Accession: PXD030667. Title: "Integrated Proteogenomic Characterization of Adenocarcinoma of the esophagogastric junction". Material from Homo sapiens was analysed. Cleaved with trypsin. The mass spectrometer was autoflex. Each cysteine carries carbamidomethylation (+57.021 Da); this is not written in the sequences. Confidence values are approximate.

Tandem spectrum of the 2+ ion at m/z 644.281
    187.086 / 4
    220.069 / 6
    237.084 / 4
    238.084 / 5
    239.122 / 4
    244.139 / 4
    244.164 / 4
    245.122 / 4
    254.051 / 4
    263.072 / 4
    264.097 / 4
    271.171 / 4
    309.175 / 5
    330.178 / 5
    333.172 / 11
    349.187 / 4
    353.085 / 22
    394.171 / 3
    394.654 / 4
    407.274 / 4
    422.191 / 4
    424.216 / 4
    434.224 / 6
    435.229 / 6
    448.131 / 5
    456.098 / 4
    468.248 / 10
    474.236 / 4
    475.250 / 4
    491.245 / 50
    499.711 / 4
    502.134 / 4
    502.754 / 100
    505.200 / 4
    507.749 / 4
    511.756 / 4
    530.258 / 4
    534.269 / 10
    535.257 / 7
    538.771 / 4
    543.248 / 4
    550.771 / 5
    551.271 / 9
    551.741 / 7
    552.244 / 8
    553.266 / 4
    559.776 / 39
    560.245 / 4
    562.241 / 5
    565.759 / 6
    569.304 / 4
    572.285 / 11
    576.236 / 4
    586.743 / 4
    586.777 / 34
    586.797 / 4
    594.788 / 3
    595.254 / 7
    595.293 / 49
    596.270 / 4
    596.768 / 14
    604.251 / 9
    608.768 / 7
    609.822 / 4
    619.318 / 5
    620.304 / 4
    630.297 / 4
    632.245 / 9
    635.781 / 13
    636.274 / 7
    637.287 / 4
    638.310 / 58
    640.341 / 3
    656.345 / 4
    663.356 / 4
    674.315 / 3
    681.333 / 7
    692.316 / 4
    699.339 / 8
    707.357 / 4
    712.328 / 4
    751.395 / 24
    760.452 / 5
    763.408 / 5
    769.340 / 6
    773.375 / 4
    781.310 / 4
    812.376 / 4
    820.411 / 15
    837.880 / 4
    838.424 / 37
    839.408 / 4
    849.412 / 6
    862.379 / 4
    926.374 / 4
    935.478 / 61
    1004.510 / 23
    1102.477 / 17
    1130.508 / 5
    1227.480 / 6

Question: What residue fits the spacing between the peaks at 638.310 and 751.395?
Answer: With a residue mass of 113.084, leucine or isoleucine (L/I) matches the gap of 113.085.

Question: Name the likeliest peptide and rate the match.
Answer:
* ANS[Phospho]PSLFGTEGK | 99%

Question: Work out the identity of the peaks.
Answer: {"502.754": "y10-H3PO4++", "935.478": "y9", "638.310": "y6", "491.245": "y5", "595.293": "p-H3PO4++", "559.776": "y11-H3PO4++", "838.424": "y8", "751.395": "y7", "1004.510": "y10-H3PO4", "353.085": "b3", "1102.477": "y10", "820.411": "y8-H2O", "333.172": "y3", "468.248": "y9++", "632.245": "b6-H2O", "552.244": "y10++ 13C", "699.339": "b7-H3PO4", "608.768": "y11++", "551.741": "y10++", "434.224": "y4", "620.304": "y6-H2O"}

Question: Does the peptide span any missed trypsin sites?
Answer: No, none.

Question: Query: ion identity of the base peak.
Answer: For m/z 502.754, the assignment is y10-H3PO4++: the last 10 residues (SPSLFGTEGK), charge 2+ after loss of phosphoric acid.